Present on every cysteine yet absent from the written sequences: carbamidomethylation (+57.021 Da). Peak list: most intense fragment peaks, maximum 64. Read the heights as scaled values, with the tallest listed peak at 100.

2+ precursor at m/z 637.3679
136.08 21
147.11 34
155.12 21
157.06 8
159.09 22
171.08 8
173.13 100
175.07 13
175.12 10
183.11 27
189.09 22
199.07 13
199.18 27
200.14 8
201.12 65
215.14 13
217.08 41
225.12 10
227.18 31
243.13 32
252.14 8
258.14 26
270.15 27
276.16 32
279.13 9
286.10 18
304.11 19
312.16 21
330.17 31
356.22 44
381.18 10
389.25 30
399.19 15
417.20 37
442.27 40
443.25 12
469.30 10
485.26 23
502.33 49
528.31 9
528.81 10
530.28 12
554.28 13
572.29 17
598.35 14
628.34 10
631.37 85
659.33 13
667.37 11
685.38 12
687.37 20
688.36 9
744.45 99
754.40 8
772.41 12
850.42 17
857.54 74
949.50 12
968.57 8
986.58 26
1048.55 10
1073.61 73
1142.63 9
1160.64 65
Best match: LSSELIELLEK, almost certain, 99%
Elemental formula: C57H100N12O20
Error: +2.8 ppm
Share of listed intensity explained: 81%
Cleavages seen: 10 of 10
Neutral mass: 1272.721 Da
Peak labels: 173.13 is a2; 744.45 is y6; 631.37 is y5; 857.54 is y7; 1073.61 is y9; 201.12 is b2; 1160.64 is y10; 502.33 is y4; 356.22 is internal ELI; 217.08 is internal SE; 417.20 is b4; 147.11 is y1; 276.16 is y2; 243.13 is internal EL; 330.17 is internal SEL; 227.18 is internal LI; 389.25 is y3; 270.15 is b3-H2O; 199.18 is internal LI-CO; 183.11 is b2-H2O; 986.58 is y8; 258.14 is y2-H2O; 485.26 is internal ELIE; 189.09 is internal SE-CO; 312.16 is internal SEL-H2O; 304.11 is internal SSE; 286.10 is internal SSE-H2O; 399.19 is b4-H2O; 175.07 is internal SS; 215.14 is internal EL-CO; 199.07 is internal SE-H2O; 530.28 is b5; 443.25 is internal SELI; 772.41 is b7; 469.30 is internal LIEL; 528.81 is y9-H2O 2+ iso1; 225.12 is internal EL-H2O; 528.31 is y9-H2O 2+; 1142.63 is y10-H2O; 157.06 is internal SS-H2O; 754.40 is b7-H2O; 968.57 is y8-H2O

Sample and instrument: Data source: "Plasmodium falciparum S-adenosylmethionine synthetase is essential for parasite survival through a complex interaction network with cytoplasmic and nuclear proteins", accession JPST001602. The sample: organism: Plasmodium falciparum; strain: NF54; extract: streptavidin pull-down of biotinylated proteins; method: nanoLC-MS/MS Orbitrap Exploris 480 DDA positive mode. enzyme=trypsin. Tandem mass spectra were obtained by HCD.